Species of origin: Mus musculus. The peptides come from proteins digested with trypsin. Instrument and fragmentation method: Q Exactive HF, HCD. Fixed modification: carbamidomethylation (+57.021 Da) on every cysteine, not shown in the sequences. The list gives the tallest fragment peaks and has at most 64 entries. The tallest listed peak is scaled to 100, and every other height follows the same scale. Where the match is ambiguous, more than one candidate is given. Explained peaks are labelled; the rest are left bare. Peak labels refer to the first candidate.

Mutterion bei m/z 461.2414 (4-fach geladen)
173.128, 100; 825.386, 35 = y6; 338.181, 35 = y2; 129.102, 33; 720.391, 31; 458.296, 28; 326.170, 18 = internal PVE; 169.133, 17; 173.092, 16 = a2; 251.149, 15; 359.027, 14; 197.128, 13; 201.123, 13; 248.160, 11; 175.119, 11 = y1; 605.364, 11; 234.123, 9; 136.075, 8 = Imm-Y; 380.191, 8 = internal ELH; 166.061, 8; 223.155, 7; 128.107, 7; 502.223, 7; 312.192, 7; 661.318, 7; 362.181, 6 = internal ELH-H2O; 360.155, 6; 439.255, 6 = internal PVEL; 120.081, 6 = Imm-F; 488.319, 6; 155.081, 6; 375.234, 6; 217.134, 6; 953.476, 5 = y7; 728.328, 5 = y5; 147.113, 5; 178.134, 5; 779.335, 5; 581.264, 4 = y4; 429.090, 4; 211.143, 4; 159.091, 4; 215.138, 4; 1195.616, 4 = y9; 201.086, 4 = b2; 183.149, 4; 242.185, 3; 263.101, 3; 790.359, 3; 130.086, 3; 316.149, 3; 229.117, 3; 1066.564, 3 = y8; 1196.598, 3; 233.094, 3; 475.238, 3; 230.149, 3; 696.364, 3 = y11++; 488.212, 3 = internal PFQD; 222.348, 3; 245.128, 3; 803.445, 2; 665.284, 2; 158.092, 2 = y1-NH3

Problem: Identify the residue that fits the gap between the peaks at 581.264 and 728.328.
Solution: The spacing comes out at 147.064. That corresponds to phenylalanine (F), residue mass 147.068.

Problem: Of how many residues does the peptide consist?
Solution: 15 amino acid residues.

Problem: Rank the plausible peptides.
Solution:
1. AELHPVELKPFQDYR | near certain, 99%
Probable second peptide in the scan: SIDFPLTK, charge 2, m/z 460.76; its peaks: y1 147.113, b2 201.123, y2 248.160, b3 316.149, y4 458.296, y5 605.364, y6 720.391